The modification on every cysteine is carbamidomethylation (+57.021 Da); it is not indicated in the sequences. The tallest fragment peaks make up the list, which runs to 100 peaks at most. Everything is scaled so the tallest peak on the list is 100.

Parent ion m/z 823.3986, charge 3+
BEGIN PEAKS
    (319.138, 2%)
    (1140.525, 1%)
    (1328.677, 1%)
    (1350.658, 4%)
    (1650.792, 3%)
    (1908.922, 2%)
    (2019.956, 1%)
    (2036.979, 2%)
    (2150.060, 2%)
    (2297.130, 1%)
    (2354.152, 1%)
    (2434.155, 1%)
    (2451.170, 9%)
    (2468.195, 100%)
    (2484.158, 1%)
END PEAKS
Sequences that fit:
  NGFIQSLKDDPSQSANVLGEAQK with a sodium ion in place of a proton (+21.982 Da) (unlocalised) | tentative
Peaks accounted for: {"319.138": "b3", "1140.525": "b10", "1328.677": "y13", "1908.922": "y18", "2019.956": "y19-NH3", "2036.979": "y19", "2150.060": "y20", "2297.130": "y21", "2354.152": "y22", "2468.195": "precursor"}

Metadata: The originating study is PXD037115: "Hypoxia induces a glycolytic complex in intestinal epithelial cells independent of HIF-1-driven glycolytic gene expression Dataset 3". Taxonomy: Homo sapiens. Conditions of this sample: strain: Caco-2; material: cells. Peptides were produced with trypsin as the protease. The mass spectrometer used for acquisition was Q Exactive. Fragment peaks have been charge-reduced to 1+ wherever their charge could be determined.